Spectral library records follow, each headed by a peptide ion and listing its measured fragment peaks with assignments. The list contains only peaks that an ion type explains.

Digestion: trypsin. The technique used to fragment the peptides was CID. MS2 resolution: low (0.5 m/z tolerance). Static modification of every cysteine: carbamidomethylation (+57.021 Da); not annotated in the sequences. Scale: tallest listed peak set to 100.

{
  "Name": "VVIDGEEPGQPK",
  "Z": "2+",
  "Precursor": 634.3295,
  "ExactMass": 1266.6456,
  "peak_list": [[244.10,21,"y2"],[526.14,48,"y5"],[535.19,55,"y10++"],[584.81,23,"y11++"],[625.29,100,"prec-H2O++"],[655.14,14,"y6"],[742.10,22,"b7"],[743.05,12,"b7 isotope"],[841.12,23,"y8"],[842.12,15,"y8 isotope"],[956.17,21,"y9"],[957.09,10,"y9 isotope"],[1024.10,29,"b10"],[1025.13,16,"b10 isotope"],[1069.12,12,"y10"],[1070.11,10,"y10 isotope"]]
}
Estimated confidence: 98%

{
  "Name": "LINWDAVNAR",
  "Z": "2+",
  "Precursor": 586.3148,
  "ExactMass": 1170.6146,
  "peak_list": [[199.14,22,"a2"],[227.13,33,"b2"],[246.15,10,"y2"],[341.11,22,"b3"],[359.96,37,"y3"],[360.93,10,"y3 isotope"],[459.13,21,"y4"],[460.17,6,"y4 isotope"],[473.21,80,"y8++"],[499.15,10,"a4"],[527.14,21,"b4"],[530.08,41,"y5"],[531.08,8,"y5 isotope"],[642.04,9,"b5"],[645.11,69,"y6"],[646.08,26,"y6 isotope"],[713.17,10,"b6"],[795.19,9,"b7-NH3"],[812.12,17,"b7"],[831.14,44,"y7"],[832.06,20,"y7 isotope"],[945.16,100,"y8"],[946.18,56,"y8 isotope"],[997.14,5,"b9"]]
}
Estimated confidence: 99%